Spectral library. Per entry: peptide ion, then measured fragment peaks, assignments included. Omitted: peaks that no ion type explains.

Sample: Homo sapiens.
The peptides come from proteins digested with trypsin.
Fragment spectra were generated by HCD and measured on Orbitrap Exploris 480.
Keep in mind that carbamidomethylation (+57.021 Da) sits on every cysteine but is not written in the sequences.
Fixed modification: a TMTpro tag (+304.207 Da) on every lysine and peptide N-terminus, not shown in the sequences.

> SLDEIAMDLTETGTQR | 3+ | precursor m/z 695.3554
158.092 5 y_1-NH3
175.119 22 y_1
201.124 11 int LD-CO
217.081 5 int DE-CO
229.118 4 int LD
231.097 5 int TE
245.077 10 int DE
247.075 7 int MD
286.150 5 y_2-NH3
305.215 23 intact tag
318.112 7 int AMD
392.246 7 b_1
461.247 10 y_4
505.331 11 b_2
562.295 23 y_5
620.358 32 b_3
691.339 16 y_6
749.402 100 b_4
792.385 33 y_7
862.487 16 b_5
905.467 17 y_8
933.521 18 b_6
1020.494 14 y_9
1151.536 10 y_10
1179.584 5 b_8
1222.574 6 y_11
Match probability: 99%

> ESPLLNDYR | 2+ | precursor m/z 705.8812
112.087 3 Imm-R-NH3
136.076 11 Imm-Y
157.108 1 y_1-H2O
158.092 7 y_1-NH3
175.119 22 y_1
183.149 3 int PL-CO
185.092 1 int SP
211.144 4 int PL
230.077 1 int ND
298.176 4 int SPL
305.214 4 intact tag
321.156 9 y_2-NH3
324.228 2 int PLL
338.182 100 y_2
343.161 2 int LND
406.262 4 a_1
411.259 2 int SPLL
434.257 12 b_1
436.182 2 y_3-NH3
438.271 2 int PLLN
453.209 2 y_3
493.294 2 a_2
503.279 2 b_2-H2O
521.289 11 b_2
550.226 3 y_4-NH3
553.298 3 int PLLND
567.252 2 y_4
680.336 2 y_5
703.431 5 a_4
731.426 11 b_4
844.511 3 b_5
873.448 2 y_7-NH3
890.473 6 y_7
958.551 1 b_6
960.482 2 y_8-NH3
977.505 10 y_8
1073.579 5 b_7
Match probability: 99%